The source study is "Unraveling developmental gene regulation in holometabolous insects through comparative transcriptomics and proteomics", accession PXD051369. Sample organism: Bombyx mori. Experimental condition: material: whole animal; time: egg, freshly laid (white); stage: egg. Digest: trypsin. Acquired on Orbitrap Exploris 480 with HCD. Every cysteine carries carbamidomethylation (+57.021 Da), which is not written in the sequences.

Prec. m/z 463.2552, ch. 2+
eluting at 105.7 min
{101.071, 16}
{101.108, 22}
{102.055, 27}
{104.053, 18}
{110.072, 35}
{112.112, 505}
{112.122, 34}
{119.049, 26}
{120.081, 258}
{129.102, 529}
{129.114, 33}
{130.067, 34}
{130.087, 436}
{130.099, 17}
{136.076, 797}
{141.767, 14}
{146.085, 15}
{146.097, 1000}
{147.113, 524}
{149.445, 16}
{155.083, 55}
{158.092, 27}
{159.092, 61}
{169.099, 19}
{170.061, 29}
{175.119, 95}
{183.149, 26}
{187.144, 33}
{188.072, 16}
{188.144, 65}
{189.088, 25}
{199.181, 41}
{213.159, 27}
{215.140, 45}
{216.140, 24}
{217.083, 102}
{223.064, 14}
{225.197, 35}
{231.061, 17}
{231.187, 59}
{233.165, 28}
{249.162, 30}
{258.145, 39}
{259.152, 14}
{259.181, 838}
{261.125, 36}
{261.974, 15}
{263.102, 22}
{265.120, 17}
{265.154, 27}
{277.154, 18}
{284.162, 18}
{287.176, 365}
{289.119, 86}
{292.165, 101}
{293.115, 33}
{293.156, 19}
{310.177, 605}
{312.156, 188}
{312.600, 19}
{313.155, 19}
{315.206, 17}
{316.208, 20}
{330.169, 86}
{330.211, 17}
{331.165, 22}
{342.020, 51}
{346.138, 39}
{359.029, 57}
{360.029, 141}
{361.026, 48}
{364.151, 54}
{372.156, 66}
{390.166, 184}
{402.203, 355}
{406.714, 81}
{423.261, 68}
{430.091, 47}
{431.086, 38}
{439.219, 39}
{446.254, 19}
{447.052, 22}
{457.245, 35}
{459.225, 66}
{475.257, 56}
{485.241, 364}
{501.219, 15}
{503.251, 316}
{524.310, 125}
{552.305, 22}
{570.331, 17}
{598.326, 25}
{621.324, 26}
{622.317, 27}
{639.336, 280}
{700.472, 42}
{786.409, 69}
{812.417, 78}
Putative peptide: [+26.0157]-IFDTIYK
Probability correct: 0.90
Modifications: an acetaldehyde adduct on the N-terminus
Monoisotopic mass: 924.4957 Da
Matched intensity: 68%
Bond coverage: 6 of 6
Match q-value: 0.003
What each peak is:
y1	147.113
y2	310.177
y3	423.261
y4	524.310
y5	639.336
y6	786.409
b2	287.176
b3	402.203
b4	503.251
y1-H2O	129.102
y1-NH3	130.087
y2-H2O	292.165
y5-H2O	621.324
b4-H2O	485.241
b5-H2O	598.326
a1	112.112
a2	259.181
a4	475.257
TI-CO internal	187.144
DT-CO internal	189.088
TI internal	215.140
DT internal	217.083
IY-CO internal	249.162
FD internal	263.102
IY internal	277.154
DTI-H2O internal	312.156
DTI internal	330.169
FDT-H2O internal	346.138
FDT internal	364.151
K immonium	101.108
F immonium	120.081
Y immonium	136.076